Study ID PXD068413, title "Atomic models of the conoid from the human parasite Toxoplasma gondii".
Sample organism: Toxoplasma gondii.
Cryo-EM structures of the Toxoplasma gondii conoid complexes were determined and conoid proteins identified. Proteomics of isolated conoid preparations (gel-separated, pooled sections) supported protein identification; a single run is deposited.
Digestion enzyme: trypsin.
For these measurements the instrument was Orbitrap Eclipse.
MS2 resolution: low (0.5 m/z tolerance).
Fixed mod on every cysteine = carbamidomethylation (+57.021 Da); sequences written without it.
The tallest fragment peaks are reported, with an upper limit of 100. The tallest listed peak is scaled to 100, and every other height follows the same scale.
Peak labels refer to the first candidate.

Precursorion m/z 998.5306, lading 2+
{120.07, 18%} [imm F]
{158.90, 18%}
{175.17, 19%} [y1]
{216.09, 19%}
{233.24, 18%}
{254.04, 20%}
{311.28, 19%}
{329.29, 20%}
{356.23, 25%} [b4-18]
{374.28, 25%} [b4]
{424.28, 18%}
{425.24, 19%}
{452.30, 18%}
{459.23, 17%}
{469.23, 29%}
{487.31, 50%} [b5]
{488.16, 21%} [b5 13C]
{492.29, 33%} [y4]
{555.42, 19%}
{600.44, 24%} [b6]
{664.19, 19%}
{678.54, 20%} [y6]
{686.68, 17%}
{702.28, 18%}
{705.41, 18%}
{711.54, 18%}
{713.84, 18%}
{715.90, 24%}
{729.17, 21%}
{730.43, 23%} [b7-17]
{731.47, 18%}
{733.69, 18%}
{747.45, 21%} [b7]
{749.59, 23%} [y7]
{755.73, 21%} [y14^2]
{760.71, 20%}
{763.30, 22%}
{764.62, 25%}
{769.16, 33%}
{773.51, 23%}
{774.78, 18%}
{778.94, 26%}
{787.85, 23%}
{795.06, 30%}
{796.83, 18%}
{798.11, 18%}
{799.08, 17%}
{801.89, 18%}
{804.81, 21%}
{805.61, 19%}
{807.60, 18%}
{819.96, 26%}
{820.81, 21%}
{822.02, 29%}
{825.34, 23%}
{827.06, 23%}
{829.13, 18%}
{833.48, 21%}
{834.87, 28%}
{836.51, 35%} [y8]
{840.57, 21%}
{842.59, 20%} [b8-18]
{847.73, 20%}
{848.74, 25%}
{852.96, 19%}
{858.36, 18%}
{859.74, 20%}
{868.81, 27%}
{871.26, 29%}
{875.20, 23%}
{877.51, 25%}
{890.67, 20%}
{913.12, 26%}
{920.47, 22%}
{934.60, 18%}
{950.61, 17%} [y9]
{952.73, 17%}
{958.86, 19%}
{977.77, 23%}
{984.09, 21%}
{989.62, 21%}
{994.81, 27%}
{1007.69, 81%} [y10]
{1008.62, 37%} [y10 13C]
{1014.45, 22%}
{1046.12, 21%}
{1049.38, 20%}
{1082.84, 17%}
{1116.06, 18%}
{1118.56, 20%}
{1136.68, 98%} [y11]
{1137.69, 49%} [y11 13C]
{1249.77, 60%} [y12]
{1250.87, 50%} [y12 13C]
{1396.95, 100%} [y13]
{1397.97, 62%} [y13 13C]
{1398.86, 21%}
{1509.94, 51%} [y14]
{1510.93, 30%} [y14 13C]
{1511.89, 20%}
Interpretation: SASQLIFLEGNSASVGFLR [firm]
Modifications: none
Molecular formula: C89H142N24O28
Calculated monoisotopic mass: 1995.0425 Da
Mass error: +2.1 ppm
Cleavages seen: 12 of 18
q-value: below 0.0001
Organism: Toxoplasma gondii
Measured neutral mass: 1995.047 Da
Residues whose order the peaks leave open: S1-Q4, S14-V15, G16-L18